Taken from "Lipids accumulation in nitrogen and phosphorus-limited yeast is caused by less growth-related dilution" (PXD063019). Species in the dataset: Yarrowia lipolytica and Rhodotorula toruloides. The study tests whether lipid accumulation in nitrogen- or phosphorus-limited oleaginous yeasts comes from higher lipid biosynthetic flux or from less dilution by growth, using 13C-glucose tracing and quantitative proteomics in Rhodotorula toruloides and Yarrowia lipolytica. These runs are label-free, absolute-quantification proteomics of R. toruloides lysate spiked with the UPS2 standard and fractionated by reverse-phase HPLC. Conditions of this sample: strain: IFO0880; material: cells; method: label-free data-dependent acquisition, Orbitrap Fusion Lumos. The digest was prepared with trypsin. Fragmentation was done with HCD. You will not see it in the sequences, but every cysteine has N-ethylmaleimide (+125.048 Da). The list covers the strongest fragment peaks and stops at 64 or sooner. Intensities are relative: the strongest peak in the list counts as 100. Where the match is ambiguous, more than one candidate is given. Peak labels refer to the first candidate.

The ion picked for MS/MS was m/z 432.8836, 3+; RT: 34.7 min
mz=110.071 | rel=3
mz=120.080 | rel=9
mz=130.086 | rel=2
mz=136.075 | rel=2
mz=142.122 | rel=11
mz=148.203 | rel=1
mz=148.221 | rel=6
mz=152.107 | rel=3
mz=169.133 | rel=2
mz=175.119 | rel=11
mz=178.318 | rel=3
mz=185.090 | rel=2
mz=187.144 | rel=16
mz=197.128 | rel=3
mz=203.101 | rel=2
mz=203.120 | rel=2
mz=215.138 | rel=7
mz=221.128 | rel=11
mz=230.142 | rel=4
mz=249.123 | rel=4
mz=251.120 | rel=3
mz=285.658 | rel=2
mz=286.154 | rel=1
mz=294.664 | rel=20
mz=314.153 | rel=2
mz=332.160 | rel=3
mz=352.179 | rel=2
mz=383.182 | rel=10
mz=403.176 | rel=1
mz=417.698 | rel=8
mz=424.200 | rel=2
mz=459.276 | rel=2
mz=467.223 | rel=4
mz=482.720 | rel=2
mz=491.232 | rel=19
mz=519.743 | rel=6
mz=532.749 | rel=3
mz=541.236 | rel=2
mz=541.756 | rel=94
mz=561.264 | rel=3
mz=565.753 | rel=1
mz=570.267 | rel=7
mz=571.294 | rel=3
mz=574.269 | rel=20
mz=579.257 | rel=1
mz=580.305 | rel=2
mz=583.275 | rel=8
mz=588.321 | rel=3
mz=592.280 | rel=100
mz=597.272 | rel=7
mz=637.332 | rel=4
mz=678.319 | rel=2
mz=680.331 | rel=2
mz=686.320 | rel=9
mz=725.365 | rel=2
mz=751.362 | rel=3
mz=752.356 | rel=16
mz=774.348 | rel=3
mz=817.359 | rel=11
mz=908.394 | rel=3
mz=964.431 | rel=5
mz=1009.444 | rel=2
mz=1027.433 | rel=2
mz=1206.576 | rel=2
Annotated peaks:
120.080  Imm-F
175.119  y1
185.090  int TT-18
187.144  a2
197.128  b2-18
203.101  int TT
215.138  b2
221.128  int TF-28
230.142  y3^2
249.123  int TF
285.658  y4-18^2
286.154  y4-17^2
294.664  y4^2
352.179  y5^2
417.698  y6^2
459.276  y3
482.720  y7-17^2
491.232  y7^2
532.749  y8-18^2
541.756  y8^2
571.294  y4-17
583.275  y9-18^2
588.321  y4
592.280  y9^2
686.320  y5-17
817.359  y6-17
964.431  y7-17
ID: ITTFMDEQRR 0.99
Modified residues: none
Formula: C54H89N17O18S
Monoisotopic mass: 1295.6292 Da
Precursor error: -0.2 ppm
Explained intensity: 71%
Cleavages seen: 8 of 9
Precursor neutral mass: 1295.629 Da
Residues the ladder does not order: Q8-R9